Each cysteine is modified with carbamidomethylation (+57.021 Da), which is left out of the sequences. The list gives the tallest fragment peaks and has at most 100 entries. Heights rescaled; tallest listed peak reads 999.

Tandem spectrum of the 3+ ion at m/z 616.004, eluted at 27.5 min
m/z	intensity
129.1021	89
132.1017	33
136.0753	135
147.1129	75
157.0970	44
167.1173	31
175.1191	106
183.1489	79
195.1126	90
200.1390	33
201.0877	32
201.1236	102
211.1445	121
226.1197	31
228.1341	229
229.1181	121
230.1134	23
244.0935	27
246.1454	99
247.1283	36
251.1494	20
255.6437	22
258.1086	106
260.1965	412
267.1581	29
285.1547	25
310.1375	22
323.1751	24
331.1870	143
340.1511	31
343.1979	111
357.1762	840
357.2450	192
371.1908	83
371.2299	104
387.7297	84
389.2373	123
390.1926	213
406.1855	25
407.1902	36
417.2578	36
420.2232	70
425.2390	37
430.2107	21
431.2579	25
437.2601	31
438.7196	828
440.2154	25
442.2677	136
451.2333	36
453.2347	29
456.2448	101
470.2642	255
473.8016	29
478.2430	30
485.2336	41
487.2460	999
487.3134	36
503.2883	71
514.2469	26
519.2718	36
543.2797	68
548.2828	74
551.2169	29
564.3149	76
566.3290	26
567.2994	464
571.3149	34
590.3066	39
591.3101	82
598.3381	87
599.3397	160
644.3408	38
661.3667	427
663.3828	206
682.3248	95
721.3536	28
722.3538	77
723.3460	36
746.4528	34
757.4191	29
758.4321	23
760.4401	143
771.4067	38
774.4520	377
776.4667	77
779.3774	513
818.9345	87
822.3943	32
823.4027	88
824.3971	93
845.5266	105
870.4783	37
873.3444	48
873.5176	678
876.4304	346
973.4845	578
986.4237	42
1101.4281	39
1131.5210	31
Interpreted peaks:
internal-PP-CO 167.1173
y1 175.1191
a2 183.1489
internal-PP 195.1126
b2 211.1445
internal-PQ 226.1197
y4-NH3++ 247.1283
y4++ 255.6437
internal-PPD 310.1375
y7++ 390.1926
internal-PPPD 407.1902
internal-PPPQ 420.2232
y8-NH3++ 430.2107
y8++ 438.7196
internal-PPQQ 451.2333
y9-H2O++ 478.2430
y9++ 487.2460
internal-PPPQQ 548.2828
internal-PPQQL 564.3149
internal-PQQLV 566.3290
y5 567.2994
b6-NH3 644.3408
b6 661.3667
internal-PPQQLV 663.3828
y6 682.3248
a7 746.4528
b7-NH3 757.4191
b7 774.4520
y7 779.3774
a8 845.5266
b8 873.5176
y8 876.4304
y9 973.4845
Assignment: LPPPQQLVPPPDGPTHR, 98%
Modified residues: none
Formula: C84H132N24O23
Theoretical neutral mass: 1844.9897 Da
Share of listed intensity explained: 54%
Cleavages seen: 10 of 16
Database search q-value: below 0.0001
Source protein: RRM domain-containing protein (NEZAVI_LOCUS5949, A0A9P0H5C6)
Location: 377-393
Neutral mass: 1844.990 Da
Order taken from the database: L1-P2, P3-Q6, P14-H16

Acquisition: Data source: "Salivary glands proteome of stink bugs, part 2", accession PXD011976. The sample was sourced from Nezara viridula. Recorded for this sample: material: salivary glands; sex and stage: mature female; extract: soluble protein extract, trypsin digest. The sample was digested using trypsin. Mass spectrometer used: Q Exactive Plus.